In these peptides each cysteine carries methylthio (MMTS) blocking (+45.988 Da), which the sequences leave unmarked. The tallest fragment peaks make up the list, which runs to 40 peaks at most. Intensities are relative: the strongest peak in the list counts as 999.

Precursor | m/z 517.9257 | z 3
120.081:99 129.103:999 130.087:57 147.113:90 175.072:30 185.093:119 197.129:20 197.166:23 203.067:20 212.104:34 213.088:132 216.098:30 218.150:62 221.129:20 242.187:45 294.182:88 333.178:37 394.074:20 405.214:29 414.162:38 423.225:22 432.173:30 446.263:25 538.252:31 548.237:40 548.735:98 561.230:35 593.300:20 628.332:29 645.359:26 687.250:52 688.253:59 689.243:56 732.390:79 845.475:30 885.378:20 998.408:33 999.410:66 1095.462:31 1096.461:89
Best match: DSQTFQLSQALDAK
Reliability: secure, 99%
Elemental formula: C66H106N18O25
Precursor error: -1.5 ppm
Bonds covered: 9 of 13
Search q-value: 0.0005
Measured neutral mass: 1550.755 Da
Stretches of unproven order: D1-S2, Q3-T4, F5-Q6, Q9-A10
Ion assignments: 120.08 (immonium F) | 129.10 (y1-H2O) | 130.09 (y1-NH3) | 147.11 (y1) | 175.07 (a2) | 203.07 (b2) | 218.15 (y2) | 333.18 (y3) | 414.16 (b4-H2O) | 432.17 (b4) | 446.26 (y4) | 561.23 (b5-H2O) | 628.33 (y6-NH3) | 645.36 (y6) | 732.39 (y7) | 845.48 (y8)

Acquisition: Sample from Arabidopsis thaliana. Experimental condition: strain: Col-0; material: seedlings, 7-day-old; extract: streptavidin pull-down of biotinylated proteins, on-bead trypsin digest. Proteolytic enzyme: trypsin. The peptide ions were fragmented by HCD; the mass spectrometer was Orbitrap Exploris 480.